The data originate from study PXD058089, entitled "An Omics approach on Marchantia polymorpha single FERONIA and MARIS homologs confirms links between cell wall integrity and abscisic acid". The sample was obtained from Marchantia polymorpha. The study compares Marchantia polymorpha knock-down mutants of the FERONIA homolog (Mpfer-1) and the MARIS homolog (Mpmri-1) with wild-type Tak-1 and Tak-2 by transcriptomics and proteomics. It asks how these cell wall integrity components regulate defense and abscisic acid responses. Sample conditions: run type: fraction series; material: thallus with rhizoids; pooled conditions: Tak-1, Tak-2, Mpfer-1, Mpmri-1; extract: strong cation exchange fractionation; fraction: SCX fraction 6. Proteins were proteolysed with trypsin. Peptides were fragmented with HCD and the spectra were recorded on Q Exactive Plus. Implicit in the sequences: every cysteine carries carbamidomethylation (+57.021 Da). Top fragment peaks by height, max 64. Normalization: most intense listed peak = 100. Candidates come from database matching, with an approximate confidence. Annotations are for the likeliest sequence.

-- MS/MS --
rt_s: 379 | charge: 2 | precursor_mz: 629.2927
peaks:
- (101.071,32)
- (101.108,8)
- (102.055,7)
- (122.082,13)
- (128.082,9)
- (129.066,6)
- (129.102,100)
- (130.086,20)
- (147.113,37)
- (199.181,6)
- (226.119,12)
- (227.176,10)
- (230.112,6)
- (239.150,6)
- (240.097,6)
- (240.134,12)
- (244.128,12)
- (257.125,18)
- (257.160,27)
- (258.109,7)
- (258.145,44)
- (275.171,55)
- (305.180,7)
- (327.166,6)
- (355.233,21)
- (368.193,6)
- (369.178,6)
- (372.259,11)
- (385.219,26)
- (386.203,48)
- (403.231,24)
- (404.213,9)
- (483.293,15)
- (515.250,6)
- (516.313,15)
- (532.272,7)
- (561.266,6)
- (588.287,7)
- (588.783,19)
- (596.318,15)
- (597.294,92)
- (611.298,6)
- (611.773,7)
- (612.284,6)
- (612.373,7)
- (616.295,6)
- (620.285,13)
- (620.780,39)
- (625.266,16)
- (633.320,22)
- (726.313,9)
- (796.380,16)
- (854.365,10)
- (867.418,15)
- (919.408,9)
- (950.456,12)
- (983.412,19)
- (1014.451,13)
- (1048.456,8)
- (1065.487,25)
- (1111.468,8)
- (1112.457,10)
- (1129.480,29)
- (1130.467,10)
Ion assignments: 101.071: Imm-Q, 101.108: a1, 102.055: Imm-E, 129.102: y1-H2O, 130.086: y1-NH3, 147.113: y1, 226.119: b2-H2O, 230.112: int. TQ, 240.097: int. QE-H2O, 244.128: b2, 257.160: y2-H2O, 258.109: int. QE, 258.145: y2-NH3, 275.171: y2, 327.166: b3-CH4SO, 386.203: y3-H2O, 404.213: y3, 515.250: y4-NH3, 532.272: y4, 561.266: b5-CH4SO, 597.294: p-CH4SO 2+, 616.295: y5-NH3, 620.285: p-H2O 2+, 620.780: p-NH3 2+, 625.266: b5, 633.320: y5, 726.313: b6, 796.380: y6, 854.365: b7, 867.418: y7, 919.408: b8-CH4SO, 950.456: y8-CH4SO, 983.412: b8, 1014.451: y8, 1065.487: y9-CH4SO, 1111.468: b9, 1112.457: y9-NH3, 1129.480: y9
Match: KDM(ox)AYTQEQK, very high, 99%
Modifications: oxidation on M3; Chemical formula: C52H84N14O20S; Precursor error: +0.1 ppm; Share of listed intensity explained: 73%; Backbone bonds with an ion: 9 of 9; Order taken from the database: none